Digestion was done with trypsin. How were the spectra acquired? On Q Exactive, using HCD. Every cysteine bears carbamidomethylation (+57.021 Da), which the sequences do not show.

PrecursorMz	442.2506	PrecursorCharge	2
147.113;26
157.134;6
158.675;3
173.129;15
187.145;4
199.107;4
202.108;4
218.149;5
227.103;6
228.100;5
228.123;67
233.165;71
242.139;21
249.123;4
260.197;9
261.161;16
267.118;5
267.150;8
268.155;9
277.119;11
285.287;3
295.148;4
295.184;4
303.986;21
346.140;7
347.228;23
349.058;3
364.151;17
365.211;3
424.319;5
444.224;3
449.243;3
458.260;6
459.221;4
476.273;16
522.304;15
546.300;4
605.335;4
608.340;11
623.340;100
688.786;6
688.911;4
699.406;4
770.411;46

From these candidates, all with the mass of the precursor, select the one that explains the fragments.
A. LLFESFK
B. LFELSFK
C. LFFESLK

The answer is C.

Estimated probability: 0.99
Peak annotations:
m/z 147.113: y1
m/z 233.165: a2
m/z 249.123: int FE-CO
m/z 260.197: y2
m/z 261.161: b2
m/z 277.119: int FE
m/z 346.140: int FES-H2O
m/z 347.228: y3
m/z 364.151: int FES
m/z 458.260: y4-H2O
m/z 476.273: y4
m/z 605.335: y5-H2O
m/z 623.340: y5
m/z 770.411: y6